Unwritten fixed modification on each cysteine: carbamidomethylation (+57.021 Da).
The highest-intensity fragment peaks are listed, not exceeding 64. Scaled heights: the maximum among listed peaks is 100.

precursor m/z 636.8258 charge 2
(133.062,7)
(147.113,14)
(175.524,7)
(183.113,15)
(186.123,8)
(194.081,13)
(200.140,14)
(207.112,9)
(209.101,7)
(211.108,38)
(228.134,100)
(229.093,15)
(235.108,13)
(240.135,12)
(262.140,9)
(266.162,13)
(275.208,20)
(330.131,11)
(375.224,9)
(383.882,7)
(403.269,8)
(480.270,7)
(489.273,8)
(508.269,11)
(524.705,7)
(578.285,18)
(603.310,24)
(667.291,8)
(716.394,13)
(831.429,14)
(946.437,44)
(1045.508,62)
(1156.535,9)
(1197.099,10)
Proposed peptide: VQVDDINNIDK (secure)
Mods: none; Calculated mass: 1271.6357 Da; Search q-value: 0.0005; Neutral mass: 1271.637 Da; Residues the ladder does not order: V1-Q2, V3-D5
Peaks accounted for: 147.113 is y1; 200.140 is a2; 211.108 is b2-NH3; 228.134 is b2; 229.093 is int NN; 262.140 is y2; 330.131 is int VDD; 375.224 is y3; 578.285 is y10-H2O^2; 603.310 is y5; 716.394 is y6; 1045.508 is y9

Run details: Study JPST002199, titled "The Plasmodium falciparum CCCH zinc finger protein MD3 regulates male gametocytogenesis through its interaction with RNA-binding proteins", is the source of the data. The peptides come from proteins digested with trypsin. Fragmentation used: HCD.